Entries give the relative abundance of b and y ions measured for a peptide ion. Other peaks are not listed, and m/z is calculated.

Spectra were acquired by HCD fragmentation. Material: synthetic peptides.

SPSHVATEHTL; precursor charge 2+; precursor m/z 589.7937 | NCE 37
132.102 19 y1
185.092 82 b2
233.150 72 y2
272.124 34 b3
370.208 50 y3
409.183 84 b4
473.723 80 b9^2
508.251 53 b5
524.246 34 b10^2
579.289 50 b6
600.299 28 y5
671.336 54 y6
770.404 26 y7
809.379 100 b8

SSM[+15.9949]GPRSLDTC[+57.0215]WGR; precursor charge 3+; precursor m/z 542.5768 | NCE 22
175.071 20 b2
175.119 2 y1
209.614 1 y3^2
232.140 6 y2
289.629 5 y4^2
316.645 2 b6^2
322.107 6 b3
340.153 13 y5^2
360.161 2 b7^2
379.128 5 b4
397.666 3 y6^2
416.703 10 b8^2
418.220 24 y3
474.216 18 b9^2
524.740 10 b10^2
575.775 1 y9^2
578.250 19 y4
604.755 5 b11^2
624.301 23 y10^2
632.282 1 b6
652.812 100 y11^2
679.298 19 y5
697.795 1 b12^2
719.314 3 b7
726.330 75 y12^2
769.846 10 y13^2
794.325 20 y6
832.398 3 b8
947.425 5 b9
1048.473 2 b10

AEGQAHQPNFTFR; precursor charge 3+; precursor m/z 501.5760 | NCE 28
175.119 2 y1
201.087 25 b2
258.108 1 b3
322.187 3 y2
361.664 1 b7^2
391.203 5 y6^2
423.235 6 y3
523.762 9 y8^2
559.281 10 y9^2
570.303 7 y4
594.263 1 b6
623.310 2 y10^2
651.821 100 y11^2
684.346 3 y5
716.342 14 y12^2
722.322 2 b7
781.399 29 y6
909.458 8 y7
1046.517 2 y8
1117.554 1 y9

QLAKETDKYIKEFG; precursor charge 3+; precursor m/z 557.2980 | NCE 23
223.108 33 y2
442.747 33 y7^2
714.872 100 y12^2